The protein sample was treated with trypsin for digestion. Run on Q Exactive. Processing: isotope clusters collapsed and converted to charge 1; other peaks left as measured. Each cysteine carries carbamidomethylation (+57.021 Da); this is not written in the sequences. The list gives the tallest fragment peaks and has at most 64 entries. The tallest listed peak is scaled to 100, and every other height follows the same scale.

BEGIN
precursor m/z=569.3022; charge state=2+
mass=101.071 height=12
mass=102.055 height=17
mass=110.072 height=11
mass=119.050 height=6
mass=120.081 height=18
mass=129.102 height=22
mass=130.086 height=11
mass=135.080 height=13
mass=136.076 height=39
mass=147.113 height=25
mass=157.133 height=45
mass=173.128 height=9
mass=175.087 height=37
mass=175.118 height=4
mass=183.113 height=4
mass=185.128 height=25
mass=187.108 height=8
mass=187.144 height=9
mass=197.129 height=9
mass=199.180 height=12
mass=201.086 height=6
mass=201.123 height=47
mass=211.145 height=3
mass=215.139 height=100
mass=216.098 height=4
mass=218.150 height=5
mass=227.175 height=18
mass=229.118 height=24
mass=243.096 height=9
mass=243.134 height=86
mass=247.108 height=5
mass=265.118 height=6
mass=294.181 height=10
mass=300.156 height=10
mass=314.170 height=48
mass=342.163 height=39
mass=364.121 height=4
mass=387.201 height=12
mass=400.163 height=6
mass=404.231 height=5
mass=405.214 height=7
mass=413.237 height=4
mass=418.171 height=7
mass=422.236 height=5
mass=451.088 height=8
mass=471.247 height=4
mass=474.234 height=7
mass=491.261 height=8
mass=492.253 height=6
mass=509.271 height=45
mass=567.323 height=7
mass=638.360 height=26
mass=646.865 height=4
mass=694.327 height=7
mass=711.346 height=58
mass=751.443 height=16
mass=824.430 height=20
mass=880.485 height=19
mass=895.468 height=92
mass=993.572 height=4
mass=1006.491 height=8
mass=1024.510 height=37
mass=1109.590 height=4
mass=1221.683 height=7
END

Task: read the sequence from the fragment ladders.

Precursor (2+) at m/z 569.3022: neutral mass 1136.590 Da.

y series | from C-terminus | start H2O + H+ (19.018):
y1 147.113: +128.095 = K
y2 294.181: +147.068 = F
y3 422.236: +128.055 = Q
y4 509.271: +87.035 = S
y(n) 711.346: +202.075 = a mass that would fit A + M, or D + S
y(n) 824.430: +113.084 = L/I
y(n) 895.468: +71.038 = A
y(n) 1024.510: +129.042 = E
Taking the last y ion from MH+ leaves 113.09 = L/I

b-ion series, N-terminus onward, starting at 1.007 (a proton):
b2 243.134: +242.127 = a mass that would fit E + L/I, or K + N
b3 314.170: +71.036 = A

Combined: LEAL[gap 202.075]SQFK. These steps give only the mass of each gap. Read L as L or I.

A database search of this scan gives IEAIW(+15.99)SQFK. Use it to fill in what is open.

202.075: W(+15.99), 202.074 by calculation
The whole peptide comes to 1136.587 Da, against 1136.590 measured.

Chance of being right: 90%
Ion assignments: a2 = 215.139 | y7 = 895.468 | b2 = 243.134 | y5 = 711.346 | b3 = 314.170 | int(AI-CO) = 157.133 | y4 = 509.271 | y8 = 1024.510 | int(AI) = 185.128 | y1 = 147.113 | y1-H2O = 129.102 | y6 = 824.430 | Imm-F = 120.081 | Imm-E = 102.055 | int(AIW(+15.99)) = 387.201 | Imm-Q = 101.071 | y1-NH3 = 130.086 | y2 = 294.181 | y8-H2O = 1006.491 | y4-H2O = 491.261 | y3-NH3 = 405.214 | int(W(+15.99)SQ) = 418.171 | int(AIW(+15.99)S) = 474.234 | int(W(+15.99)SQ-H2O) = 400.163 | int(EA) = 201.086 | y3-H2O = 404.231 | y3 = 422.236 | int(SQ) = 216.098